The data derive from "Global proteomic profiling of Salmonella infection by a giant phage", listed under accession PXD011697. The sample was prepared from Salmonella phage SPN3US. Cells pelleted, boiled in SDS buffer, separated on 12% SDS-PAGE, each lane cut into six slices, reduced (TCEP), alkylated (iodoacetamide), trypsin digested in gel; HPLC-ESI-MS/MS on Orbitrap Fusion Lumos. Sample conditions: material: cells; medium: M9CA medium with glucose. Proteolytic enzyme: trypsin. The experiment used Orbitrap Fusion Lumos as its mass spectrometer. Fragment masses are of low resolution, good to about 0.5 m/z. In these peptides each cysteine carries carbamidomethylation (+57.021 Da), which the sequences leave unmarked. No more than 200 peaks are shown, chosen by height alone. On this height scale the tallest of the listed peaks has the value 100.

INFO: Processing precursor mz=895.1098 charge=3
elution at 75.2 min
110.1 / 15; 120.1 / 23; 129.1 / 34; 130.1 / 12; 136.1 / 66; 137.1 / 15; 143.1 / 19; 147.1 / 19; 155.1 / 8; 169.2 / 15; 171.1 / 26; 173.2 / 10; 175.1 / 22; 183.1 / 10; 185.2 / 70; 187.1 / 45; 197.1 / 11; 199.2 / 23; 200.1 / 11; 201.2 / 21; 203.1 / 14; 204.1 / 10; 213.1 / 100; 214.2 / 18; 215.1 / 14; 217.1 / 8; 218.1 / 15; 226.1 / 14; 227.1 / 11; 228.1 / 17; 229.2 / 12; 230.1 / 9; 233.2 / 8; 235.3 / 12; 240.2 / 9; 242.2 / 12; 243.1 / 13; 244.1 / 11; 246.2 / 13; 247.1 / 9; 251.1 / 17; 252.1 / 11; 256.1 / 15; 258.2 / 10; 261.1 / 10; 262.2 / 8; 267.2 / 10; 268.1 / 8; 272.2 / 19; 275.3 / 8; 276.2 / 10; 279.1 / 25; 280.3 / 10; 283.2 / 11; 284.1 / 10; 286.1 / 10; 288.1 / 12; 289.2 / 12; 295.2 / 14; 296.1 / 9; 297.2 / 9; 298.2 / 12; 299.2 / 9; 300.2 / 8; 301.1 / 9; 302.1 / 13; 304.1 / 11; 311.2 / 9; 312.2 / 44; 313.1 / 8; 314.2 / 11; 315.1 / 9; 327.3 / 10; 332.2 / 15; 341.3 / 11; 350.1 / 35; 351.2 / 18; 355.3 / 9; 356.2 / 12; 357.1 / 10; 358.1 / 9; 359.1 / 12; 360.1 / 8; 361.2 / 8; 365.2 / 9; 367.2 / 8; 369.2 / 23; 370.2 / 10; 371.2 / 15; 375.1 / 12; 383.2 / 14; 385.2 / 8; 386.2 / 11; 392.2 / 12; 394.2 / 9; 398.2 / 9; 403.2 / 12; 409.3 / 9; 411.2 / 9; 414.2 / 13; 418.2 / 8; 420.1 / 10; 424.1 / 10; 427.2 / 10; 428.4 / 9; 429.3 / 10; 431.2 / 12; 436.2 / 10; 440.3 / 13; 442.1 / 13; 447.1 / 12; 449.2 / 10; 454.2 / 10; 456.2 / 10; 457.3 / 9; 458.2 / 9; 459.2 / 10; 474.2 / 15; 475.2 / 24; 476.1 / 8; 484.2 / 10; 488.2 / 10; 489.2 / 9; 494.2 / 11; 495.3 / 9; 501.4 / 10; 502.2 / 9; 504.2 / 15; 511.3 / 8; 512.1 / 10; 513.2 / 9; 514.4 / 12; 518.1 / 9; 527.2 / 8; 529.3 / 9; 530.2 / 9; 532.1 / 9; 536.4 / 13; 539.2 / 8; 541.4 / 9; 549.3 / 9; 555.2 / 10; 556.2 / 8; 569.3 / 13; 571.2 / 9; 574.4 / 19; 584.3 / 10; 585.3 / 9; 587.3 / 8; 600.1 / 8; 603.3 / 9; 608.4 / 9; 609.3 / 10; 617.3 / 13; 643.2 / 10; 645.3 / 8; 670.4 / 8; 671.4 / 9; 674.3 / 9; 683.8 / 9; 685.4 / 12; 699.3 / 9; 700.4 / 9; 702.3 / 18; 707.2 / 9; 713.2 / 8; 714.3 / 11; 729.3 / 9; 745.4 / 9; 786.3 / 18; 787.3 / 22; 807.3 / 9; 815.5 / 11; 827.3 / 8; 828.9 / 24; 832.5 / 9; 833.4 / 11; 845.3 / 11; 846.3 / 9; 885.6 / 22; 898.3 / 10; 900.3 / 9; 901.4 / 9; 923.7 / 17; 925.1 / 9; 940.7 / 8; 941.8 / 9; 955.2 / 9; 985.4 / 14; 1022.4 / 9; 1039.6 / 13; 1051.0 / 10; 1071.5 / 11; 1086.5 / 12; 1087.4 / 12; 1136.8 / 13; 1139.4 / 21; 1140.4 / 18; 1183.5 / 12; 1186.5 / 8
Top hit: VLVVGDMAELGAESEACHLQVGEAAK - possible; VLVVGDMAELGAESEACHIQVGEAAK - possible
Peak labels, assuming the first:
imm. H 110.1
y1-18 129.1
y1 147.1
a2 185.2
b2 213.1
y2 218.1
y3 289.2
b3 312.2
b4 411.2
y4 418.2
y5 475.2
y5 isotope 476.1
y6 574.4
y7 702.3
b7 714.3
y8 815.5
y16(2+) 828.9
y17(2+) 885.6
y20(2+) 1051.0